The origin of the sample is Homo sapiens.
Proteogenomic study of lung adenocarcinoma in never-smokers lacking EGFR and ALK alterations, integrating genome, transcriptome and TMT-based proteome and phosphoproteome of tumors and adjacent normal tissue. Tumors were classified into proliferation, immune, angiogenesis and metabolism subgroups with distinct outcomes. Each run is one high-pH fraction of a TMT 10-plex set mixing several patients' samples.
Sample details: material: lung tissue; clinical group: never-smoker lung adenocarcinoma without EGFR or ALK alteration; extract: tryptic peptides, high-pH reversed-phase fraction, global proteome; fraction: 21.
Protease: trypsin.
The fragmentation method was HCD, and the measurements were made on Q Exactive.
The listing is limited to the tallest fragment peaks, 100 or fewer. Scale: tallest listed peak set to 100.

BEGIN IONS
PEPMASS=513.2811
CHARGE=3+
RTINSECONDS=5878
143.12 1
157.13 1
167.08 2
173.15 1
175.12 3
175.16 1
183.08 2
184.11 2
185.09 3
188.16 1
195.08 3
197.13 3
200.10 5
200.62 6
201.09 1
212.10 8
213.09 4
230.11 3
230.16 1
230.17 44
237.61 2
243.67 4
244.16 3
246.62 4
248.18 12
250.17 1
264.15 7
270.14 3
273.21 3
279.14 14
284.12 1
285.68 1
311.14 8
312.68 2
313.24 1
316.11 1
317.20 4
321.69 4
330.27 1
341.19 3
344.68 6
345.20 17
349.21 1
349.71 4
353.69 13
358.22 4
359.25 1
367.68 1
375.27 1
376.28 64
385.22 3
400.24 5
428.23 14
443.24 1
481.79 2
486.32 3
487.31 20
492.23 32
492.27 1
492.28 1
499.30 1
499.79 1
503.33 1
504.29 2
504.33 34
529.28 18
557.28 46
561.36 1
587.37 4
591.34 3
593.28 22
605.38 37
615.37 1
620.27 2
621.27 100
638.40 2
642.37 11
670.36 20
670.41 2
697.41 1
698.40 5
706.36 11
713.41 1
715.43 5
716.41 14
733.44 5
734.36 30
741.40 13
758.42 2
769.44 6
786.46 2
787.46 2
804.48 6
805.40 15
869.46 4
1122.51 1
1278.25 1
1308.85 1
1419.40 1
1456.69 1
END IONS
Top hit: [TMT6plex]-DM[Oxidation]EIAQTQK[TMT6plex] [99%]
Mods: a TMT 6/10/11-plex tag on the N-terminus, oxidation on M2 and a TMT 6/10/11-plex tag on K9; Elemental formula: C59[13C]8H114N14[15N]2O22S; Monoisotopic mass: 1536.8223 Da; Backbone bonds with an ion: 8 of 8; Protein's organism: Homo sapiens; Observed mass: 1536.821 Da
Fragment assignments: 200.10 [internal-AQ], 212.10 [internal-QT-H2O], 230.11 [internal-QT], 230.17 [tag ion], 244.16 [y2-NH3++], 317.20 [a1], 345.20 [b1], 358.22 [y4-H2O++], 359.25 [y1-NH3], 376.28 [y1], 428.23 [b2-CH4SO], 486.32 [y2-H2O], 487.31 [y2-NH3], 492.23 [b2], 504.33 [y2], 557.28 [b3-CH4SO], 587.37 [y3-H2O], 593.28 [a3], 605.38 [y3], 621.27 [b3], 670.36 [b4-CH4SO], 706.36 [a4], 715.43 [y4-H2O], 716.41 [y4-NH3], 733.44 [y4], 734.36 [b4], 741.40 [b5-CH4SO], 786.46 [y5-H2O], 787.46 [y5-NH3], 804.48 [y5], 805.40 [b5], 869.46 [b6-CH4SO]